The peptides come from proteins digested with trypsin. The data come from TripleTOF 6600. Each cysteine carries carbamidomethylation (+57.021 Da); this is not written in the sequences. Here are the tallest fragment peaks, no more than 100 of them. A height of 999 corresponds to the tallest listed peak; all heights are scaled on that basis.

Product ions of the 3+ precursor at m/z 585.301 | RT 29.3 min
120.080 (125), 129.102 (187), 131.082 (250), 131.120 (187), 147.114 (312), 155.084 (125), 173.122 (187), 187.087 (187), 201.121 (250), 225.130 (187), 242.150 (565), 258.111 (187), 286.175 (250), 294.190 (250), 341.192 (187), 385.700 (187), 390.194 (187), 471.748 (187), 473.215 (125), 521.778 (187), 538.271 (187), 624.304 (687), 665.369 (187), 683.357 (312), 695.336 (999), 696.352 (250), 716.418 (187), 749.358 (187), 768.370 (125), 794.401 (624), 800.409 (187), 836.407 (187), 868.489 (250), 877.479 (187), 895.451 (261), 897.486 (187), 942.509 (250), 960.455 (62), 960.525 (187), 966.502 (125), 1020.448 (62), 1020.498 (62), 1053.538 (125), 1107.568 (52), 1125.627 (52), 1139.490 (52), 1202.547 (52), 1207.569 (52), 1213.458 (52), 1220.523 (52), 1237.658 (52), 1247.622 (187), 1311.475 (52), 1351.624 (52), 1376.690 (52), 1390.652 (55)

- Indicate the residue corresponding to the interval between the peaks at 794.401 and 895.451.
  Observed 101.050, residue mass 101.048, matched to threonine (T).

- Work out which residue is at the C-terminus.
  K (lysine).

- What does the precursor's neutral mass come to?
  Using (m/z − 1.00728) × 3, the mass is 1752.881 Da.

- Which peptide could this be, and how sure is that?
  LQLSSTASATVASFDQK [99%]

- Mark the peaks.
  * 147.114 = y1
* 390.194 = y3
* 624.304 = y5
* 695.336 = y6
* 794.401 = y7
* 895.451 = y8
* 966.502 = y9
* 1053.538 = y10
* 242.150 = b2
* 129.102 = y1-H2O
* 187.087 = y3-NH3^2
* 120.080 = immonium F